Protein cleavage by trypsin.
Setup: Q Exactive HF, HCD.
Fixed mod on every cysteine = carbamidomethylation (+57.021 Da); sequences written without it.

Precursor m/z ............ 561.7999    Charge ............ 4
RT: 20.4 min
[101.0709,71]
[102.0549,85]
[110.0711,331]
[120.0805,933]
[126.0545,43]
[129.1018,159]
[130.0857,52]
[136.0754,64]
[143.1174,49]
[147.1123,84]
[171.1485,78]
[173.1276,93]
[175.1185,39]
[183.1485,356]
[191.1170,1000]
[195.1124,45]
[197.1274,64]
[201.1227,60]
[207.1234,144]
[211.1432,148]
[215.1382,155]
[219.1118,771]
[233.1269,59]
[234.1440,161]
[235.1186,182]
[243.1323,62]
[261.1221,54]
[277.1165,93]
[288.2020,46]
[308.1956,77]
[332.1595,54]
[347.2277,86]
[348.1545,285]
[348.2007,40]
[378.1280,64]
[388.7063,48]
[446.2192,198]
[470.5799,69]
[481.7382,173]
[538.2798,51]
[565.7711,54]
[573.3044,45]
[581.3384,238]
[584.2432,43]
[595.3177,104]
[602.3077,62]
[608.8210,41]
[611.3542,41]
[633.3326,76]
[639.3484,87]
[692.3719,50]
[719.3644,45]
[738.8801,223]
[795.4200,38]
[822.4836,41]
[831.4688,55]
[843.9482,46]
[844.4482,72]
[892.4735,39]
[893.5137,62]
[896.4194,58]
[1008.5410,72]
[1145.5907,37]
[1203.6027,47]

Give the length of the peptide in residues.
Residue count: 20.

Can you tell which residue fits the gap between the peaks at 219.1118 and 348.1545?
The two peaks differ by 129.0427; this matches glutamate (E), residue mass 129.0426.

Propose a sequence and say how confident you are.
AFELPPLPYAHDALQPHISK
How sure: 99%

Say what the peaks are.
imm Q 101.07, imm E 102.05, imm H 110.07, imm F 120.08, y1-H2O+ 129.10, y1-NH3+ 130.09, imm Y 136.08, y1+ 147.11, internal IS-CO 173.13, internal LP-CO 183.15, a2+ 191.12, internal PP 195.11, internal IS 201.12, internal PH-CO 207.12, internal LP 211.14, internal EL-CO 215.14, b2+ 219.11, internal PY-CO 233.13, y2+ 234.14, internal PH 235.12, internal EL 243.13, internal PY 261.12, internal FE 277.12, internal LPP 308.20, internal PYA 332.16, y3+ 347.23, b3+ 348.15, internal PHI 348.20, y10++ 573.30, y5+ 581.34, internal PYAHD 584.24, y16+++ 595.32, y11++ 608.82, internal PPLPYA 639.35, y6-NH3+ 692.37, y13++ 738.88, y14++ 795.42, y7+ 822.48, y15++ 843.95, y15++ M+1 844.45, y16++ 892.47, y8+ 893.51, y9+ 1008.54, y10+ 1145.59

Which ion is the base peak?
Peak m/z 191.1170 -> a2+: the first 2 residues (AF), charge 1+, minus CO.

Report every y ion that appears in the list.
y1, y2, y3, y5, y7, y8, y9, y10, y11, y13, y14, y15 and y16.

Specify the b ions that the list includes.
b2 and b3.